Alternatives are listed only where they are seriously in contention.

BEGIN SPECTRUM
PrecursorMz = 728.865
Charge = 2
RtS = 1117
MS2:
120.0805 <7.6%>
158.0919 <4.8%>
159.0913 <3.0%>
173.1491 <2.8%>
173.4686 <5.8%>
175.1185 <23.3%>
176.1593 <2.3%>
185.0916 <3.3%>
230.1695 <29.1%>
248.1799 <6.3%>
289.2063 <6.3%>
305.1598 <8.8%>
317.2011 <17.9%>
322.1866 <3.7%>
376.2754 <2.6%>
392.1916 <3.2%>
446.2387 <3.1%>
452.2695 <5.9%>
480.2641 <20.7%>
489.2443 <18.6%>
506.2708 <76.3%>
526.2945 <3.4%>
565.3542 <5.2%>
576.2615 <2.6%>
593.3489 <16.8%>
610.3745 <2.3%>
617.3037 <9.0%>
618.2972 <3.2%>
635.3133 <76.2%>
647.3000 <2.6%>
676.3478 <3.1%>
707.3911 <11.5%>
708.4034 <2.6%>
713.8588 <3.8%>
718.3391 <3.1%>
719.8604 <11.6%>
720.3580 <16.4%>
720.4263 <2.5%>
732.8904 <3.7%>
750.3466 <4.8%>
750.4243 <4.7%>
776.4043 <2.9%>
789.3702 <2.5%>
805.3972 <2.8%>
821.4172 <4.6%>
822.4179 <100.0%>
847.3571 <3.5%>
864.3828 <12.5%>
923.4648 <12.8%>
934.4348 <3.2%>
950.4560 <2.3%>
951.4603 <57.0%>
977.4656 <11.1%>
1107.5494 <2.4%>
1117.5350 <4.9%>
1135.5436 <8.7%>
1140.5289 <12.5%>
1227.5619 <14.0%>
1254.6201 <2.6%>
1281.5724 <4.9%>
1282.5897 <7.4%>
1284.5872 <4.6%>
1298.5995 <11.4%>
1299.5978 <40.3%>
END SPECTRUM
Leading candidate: (+229.16)-SYINDEPSFR - high
PTMs: a TMT 6/10/11-plex tag on the N-terminus; Elemental formula: C62[13C]4H98N15[15N]O21; Matched intensity: 77%; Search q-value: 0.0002; Protein's organism: Chaetomium thermophilum; Neutral mass: 1455.715 Da; Residues whose order the peaks leave open: P7-S8
Fragment matches: 175.12 y1 +R, 322.19 y2 +F, 506.27 y4 +PS, 635.31 y5 +E, 750.35 y6 +D, 864.38 y7 +N, 977.47 y8 +I, 1140.53 y9 +Y, 317.20 b1 +(+229.16)-S, 480.26 b2 +Y, 593.35 b3 +I, 707.39 b4 +N, 822.42 b5 +D, 951.46 b6 +E, 1135.54 b8 +PS, 158.09 y1-NH3, 305.16 y2-NH3, 392.19 y3-NH3, 617.30 y5-H2O, 847.36 y7-NH3, 805.40 b5-NH3, 934.43 b6-NH3, 1117.54 b8-H2O, 289.21 a1, 452.27 a2, 565.35 a3, 923.46 a6, 1107.55 a8, 719.86 precursor-H2O++, 720.36 precursor-NH3++, 185.09 internal PS, 120.08 imm. F, 230.17 intact tag

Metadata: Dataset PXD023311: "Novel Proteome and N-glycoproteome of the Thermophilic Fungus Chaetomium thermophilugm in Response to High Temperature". The sample was sourced from Thermochaetoides thermophila. The sample: strain: CGMCC 3.17990; material: mycelium; medium: CCM medium; time: 3 days growth; temperature: 30, 50 and 55 °C mixed in one TMT set; fraction: 9. The proteins were cleaved with trypsin. These are HCD spectra acquired on Q Exactive Plus.